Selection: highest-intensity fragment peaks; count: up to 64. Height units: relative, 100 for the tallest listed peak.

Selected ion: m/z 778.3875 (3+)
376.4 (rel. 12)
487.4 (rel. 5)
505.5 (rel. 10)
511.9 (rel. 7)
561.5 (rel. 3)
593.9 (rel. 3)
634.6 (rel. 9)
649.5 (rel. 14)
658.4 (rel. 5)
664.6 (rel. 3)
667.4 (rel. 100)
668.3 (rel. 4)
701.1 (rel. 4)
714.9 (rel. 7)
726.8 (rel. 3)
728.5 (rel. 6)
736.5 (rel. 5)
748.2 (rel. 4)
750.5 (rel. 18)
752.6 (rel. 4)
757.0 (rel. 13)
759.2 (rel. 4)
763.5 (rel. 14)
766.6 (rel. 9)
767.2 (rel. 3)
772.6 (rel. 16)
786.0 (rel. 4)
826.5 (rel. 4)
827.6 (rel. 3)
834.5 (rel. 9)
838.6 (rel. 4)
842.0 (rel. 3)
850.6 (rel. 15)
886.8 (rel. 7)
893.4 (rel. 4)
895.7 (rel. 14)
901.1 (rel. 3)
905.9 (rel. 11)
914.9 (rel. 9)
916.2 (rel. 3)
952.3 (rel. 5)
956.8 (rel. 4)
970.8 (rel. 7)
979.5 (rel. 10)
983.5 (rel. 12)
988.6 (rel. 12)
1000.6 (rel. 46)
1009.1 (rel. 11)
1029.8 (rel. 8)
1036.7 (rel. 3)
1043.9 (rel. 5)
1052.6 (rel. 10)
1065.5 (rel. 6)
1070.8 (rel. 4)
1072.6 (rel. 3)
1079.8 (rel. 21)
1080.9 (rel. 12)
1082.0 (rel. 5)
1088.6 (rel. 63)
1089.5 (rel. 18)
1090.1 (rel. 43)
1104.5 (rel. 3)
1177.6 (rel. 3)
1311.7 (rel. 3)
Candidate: (+229.16)-SNLNNIDFQMAAEEEK(+229.16) with a sodium ion in place of a proton (+21.982 Da) (unlocalised) (highly likely)
Source protein: Adenylosuccinate lyase (Adsl, P54822)
Location: 67-82
Species: Mus musculus
Peaks accounted for: y1+ at 376.4, y2-H2O+ at 487.4, y2+ at 505.5, y3+ at 634.6, b9++ at 649.5, b4+ at 658.4, b11++ at 750.5, y4+ at 763.5, y5+ at 834.5, y12++ at 838.6, b13++ at 850.6, y13++ at 895.7, b14++ at 914.9, y14++ at 952.3, b15++ at 979.5, y15++ at 1009.1, y7+ at 1036.7, y9+ at 1311.7

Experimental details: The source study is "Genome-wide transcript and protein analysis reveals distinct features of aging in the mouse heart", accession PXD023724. The sample was taken from Mus musculus. Whole hearts lysed in SDS buffer, reduced/alkylated, methanol/chloroform precipitated, Lys-C/trypsin digested, TMT 10-plex labelled, basic reversed-phase fractionated into 24 fractions, LC-MS/MS on Orbitrap Fusion. Recorded for this sample: strain: Diversity Outbred; material: heart; mixed in run: 10 mice of ages 6, 12 and 18 months, both sexes. Digestion: trypsin. Tandem mass spectra were obtained on Orbitrap Fusion by means of CID fragmentation. Fragment m/z values are accurate only to about 0.5.